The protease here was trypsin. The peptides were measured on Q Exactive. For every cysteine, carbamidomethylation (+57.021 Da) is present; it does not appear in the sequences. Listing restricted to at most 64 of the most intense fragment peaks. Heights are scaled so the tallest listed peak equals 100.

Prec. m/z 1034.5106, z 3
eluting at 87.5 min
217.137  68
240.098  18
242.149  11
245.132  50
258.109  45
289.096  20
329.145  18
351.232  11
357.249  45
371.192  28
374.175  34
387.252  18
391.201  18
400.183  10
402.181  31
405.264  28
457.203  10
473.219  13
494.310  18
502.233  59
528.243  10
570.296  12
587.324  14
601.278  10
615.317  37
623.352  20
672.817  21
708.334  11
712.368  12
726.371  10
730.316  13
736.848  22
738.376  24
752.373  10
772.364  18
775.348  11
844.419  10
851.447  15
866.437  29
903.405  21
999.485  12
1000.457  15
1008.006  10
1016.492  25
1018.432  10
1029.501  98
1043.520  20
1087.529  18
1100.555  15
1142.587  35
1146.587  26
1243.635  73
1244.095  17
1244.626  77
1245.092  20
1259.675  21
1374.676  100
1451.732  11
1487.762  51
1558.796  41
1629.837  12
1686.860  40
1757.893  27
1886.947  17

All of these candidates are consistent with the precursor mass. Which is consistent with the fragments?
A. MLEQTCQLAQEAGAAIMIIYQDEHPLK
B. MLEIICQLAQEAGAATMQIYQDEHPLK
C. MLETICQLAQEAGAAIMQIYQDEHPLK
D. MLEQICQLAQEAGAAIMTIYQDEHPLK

The answer is D. For the b and y ions, the match counts are 10 for A, 10 for B, 9 for C and 26 for D.

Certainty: 0.99
Explained peaks: 217.137 -> a2, 240.098 -> int. EQ-H2O, 242.149 -> int. QI, 245.132 -> b2, 258.109 -> int. EQ, 289.096 -> int. CQ, 329.145 -> int. AQE, 357.249 -> y3, 371.192 -> int. LEQ, 374.175 -> b3, 400.183 -> int. AQEA, 402.181 -> int. QIC, 473.219 -> int. CQLA, 494.310 -> y4, 502.233 -> b4, 587.324 -> a5, 615.317 -> b5, 623.352 -> y5, 738.376 -> y6, 775.348 -> b6, 866.437 -> y7, 903.405 -> b7, 1008.006 -> y18++, 1016.492 -> b8, 1029.501 -> y8, 1043.520 -> y19++, 1087.529 -> b9, 1142.587 -> y9, 1243.635 -> y10, 1244.095 -> y22++, 1244.626 -> y10 isotope, 1374.676 -> y11, 1487.762 -> y12, 1558.796 -> y13, 1629.837 -> y14, 1686.860 -> y15, 1757.893 -> y16, 1886.947 -> y17